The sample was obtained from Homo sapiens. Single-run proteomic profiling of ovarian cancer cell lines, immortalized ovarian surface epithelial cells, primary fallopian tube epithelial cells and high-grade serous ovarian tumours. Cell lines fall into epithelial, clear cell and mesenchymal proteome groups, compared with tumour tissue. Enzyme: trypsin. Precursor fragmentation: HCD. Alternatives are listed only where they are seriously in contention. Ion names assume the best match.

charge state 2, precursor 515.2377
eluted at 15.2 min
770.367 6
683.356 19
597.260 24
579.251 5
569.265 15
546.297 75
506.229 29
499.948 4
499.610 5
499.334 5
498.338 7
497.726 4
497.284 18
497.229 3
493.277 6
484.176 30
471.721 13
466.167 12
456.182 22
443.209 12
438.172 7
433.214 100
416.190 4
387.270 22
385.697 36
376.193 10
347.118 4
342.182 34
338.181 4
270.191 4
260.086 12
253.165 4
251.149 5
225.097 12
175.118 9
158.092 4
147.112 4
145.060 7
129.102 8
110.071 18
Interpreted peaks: 110.071 is imm H, 145.060 is b2, 158.092 is y1-NH3, 175.118 is y1, 225.097 is int. SH, 251.149 is int. HL, 260.086 is b3, 338.181 is int. SHL, 342.182 is y7²⁺, 347.118 is b4, 376.193 is y4, 385.697 is y8²⁺, 416.190 is y5-NH3, 433.214 is y5, 443.209 is y9²⁺, 456.182 is a5, 466.167 is b5-H2O, 471.721 is y10²⁺, 484.176 is b5, 506.229 is precursor-H2O²⁺, 546.297 is y6, 569.265 is a6, 579.251 is b6-H2O, 597.260 is b6, 683.356 is y7
What it could be: {"SGDSHLGGGSR": "99%"}
Chemical formula: C39H64N16O17
Precursor error: -2.6 ppm
Matched intensity: 83%
Bond coverage: 8 of 10
Source protein: Integrator complex subunit 13 (INTS13, Q9NVM9)
Residues: 296-306
Protein's organism: Homo sapiens